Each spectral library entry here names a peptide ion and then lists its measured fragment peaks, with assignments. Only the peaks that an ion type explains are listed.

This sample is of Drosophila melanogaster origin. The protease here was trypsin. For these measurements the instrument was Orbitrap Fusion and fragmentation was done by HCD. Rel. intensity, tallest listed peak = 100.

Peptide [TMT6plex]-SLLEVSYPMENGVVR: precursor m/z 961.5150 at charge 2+
136.076 25 imm(Y)
175.119 78 y1+
230.169 100 whole tag
257.160 15 y2-NH3+
289.206 28 a1+
317.201 83 b1+
358.143 17 internal PME
402.291 31 a2+
430.286 75 b2+
543.370 51 b3+
544.320 35 y5+
644.418 18 a4+
672.412 85 b4+
771.481 33 b5+
840.503 26 b6-H2O+
858.513 43 b6+
901.455 39 y8+
1003.565 22 b7-H2O+
1004.568 23 b7-H2O+ M+1
1021.579 15 b7+
1064.519 16 y9+
1065.521 19 y9+ M+1
1151.550 25 y10+
1250.612 25 y11+
1379.660 16 y12+
Probability: 99%

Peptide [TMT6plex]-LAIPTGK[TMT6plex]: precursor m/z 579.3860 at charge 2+
157.133 3 internal AI-CO
185.128 2 internal AI
230.170 56 whole tag
315.259 17 a1+
343.254 38 b1+
376.276 8 y1+
386.296 13 a2+
414.291 80 b2+
433.296 10 y2+
499.380 8 a3+
527.375 39 b3+
534.344 7 y3+
613.386 4 y4-H2O+
631.397 100 y4+
725.476 2 b5+
744.481 13 y5+
815.518 9 y6+
Probability: 99%

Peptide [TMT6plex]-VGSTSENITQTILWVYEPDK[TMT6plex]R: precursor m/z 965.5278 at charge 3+
159.092 34 imm(W)
175.119 38 y1+
215.139 25 internal IT
230.113 32 internal TQ
230.170 73 whole tag
266.692 50 y2++
313.150 34 internal TQT-H2O
329.238 30 b1+
331.160 29 internal TQT
372.732 27 y4++
532.378 78 y2+
661.370 24 b5+
717.898 30 y9++
744.455 48 y4+
790.414 74 b6+
904.460 84 b7+
989.541 24 a8+
1017.545 100 b8+
1036.558 48 y6+
1118.597 34 b9+
1135.636 28 y7+
1321.704 57 y8+
1434.788 32 y9+
1435.797 40 y9+ M+1
Probability: 99%

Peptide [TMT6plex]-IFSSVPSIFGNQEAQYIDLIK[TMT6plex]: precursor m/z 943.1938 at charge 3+
120.081 26 imm(F)
136.075 10 imm(Y)
167.081 11 internal PS-H2O
185.092 9 internal PS
200.103 11 internal AQ
230.170 26 whole tag
243.109 6 internal NQ
258.108 7 internal QE
280.165 9 internal PSI-H2O
298.175 7 internal PSI
315.259 8 a1+
329.145 6 internal QEA
343.254 16 b1+
376.275 73 y1+
489.359 37 y2+
490.323 9 b2+
577.355 14 b3+
602.443 37 y3+
636.391 10 a4+
646.375 18 b4-H2O+
664.386 60 b4+
717.471 41 y4+
735.460 22 a5+
745.445 31 b5-H2O+
763.454 100 b5+
830.554 34 y5+
929.529 16 b7-H2O+
947.539 22 b7+
993.617 17 y6+
1032.627 7 a8+
1042.612 9 b8-H2O+
1060.624 18 b8+
1121.674 8 y7+
1192.716 9 y8+
1207.692 10 b9+
Probability: 99%

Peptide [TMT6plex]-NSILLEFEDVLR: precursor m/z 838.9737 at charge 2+
120.081 100 imm(F)
175.119 64 y1+
230.170 100 whole tag
344.213 44 b1+
387.271 84 y3+
431.246 48 b2+
544.329 31 b3+
657.414 55 b4+
770.495 48 b5+
899.539 69 b6+
1290.676 38 b9+
1333.743 35 y11+
Probability: 99%